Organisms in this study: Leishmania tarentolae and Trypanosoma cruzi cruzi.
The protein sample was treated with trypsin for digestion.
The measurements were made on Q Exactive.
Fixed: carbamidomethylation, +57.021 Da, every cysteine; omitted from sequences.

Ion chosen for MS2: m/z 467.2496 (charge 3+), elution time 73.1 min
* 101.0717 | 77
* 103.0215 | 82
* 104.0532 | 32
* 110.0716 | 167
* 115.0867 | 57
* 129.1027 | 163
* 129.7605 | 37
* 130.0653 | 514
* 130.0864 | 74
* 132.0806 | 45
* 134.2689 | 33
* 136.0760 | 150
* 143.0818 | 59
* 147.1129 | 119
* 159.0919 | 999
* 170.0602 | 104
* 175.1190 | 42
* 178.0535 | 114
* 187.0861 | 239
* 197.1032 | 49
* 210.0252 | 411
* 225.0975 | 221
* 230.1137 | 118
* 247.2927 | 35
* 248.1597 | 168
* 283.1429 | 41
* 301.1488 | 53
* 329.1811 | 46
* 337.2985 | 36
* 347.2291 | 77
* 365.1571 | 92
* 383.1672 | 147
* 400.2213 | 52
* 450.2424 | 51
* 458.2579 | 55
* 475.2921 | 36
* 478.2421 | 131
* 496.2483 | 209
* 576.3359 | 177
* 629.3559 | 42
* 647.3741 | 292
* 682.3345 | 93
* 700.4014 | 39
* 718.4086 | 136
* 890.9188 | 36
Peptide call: SHGTLWAATQVTK
Posterior probability: 99%
Elemental formula: C62H98N18O19
Monoisotopic mass: 1398.7256 Da
Protein: Uncharacterized protein (LtaPh_3215351, A0A640KQ23)
Residues: 21-33
Residues whose order the peaks leave open: S1-H2, G3-T4
Marked peaks:
* 101.0717 | 77 Imm-Q
* 103.0215 | 82 none
* 104.0532 | 32 none
* 110.0716 | 167 Imm-H
* 115.0867 | 57 internal AA-CO
* 129.1027 | 163 y1-H2O
* 129.7605 | 37 none
* 130.0653 | 514 none
* 130.0864 | 74 y1-NH3
* 132.0806 | 45 none
* 134.2689 | 33 none
* 136.0760 | 150 none
* 143.0818 | 59 internal AA
* 147.1129 | 119 y1
* 159.0919 | 999 Imm-W
* 170.0602 | 104 none
* 175.1190 | 42 none
* 178.0535 | 114 none
* 187.0861 | 239 none
* 197.1032 | 49 a2
* 210.0252 | 411 none
* 225.0975 | 221 b2
* 230.1137 | 118 internal TQ
* 247.2927 | 35 none
* 248.1597 | 168 y2
* 283.1429 | 41 internal ATQ-H2O
* 301.1488 | 53 internal ATQ
* 329.1811 | 46 internal TQV
* 337.2985 | 36 none
* 347.2291 | 77 y3
* 365.1571 | 92 b4-H2O
* 383.1672 | 147 b4
* 400.2213 | 52 internal ATQV
* 450.2424 | 51 none
* 458.2579 | 55 y4-NH3
* 475.2921 | 36 y4
* 478.2421 | 131 b5-H2O
* 496.2483 | 209 b5
* 576.3359 | 177 y5
* 629.3559 | 42 y6-H2O
* 647.3741 | 292 y6
* 682.3345 | 93 b6
* 700.4014 | 39 y7-H2O
* 718.4086 | 136 y7
* 890.9188 | 36 none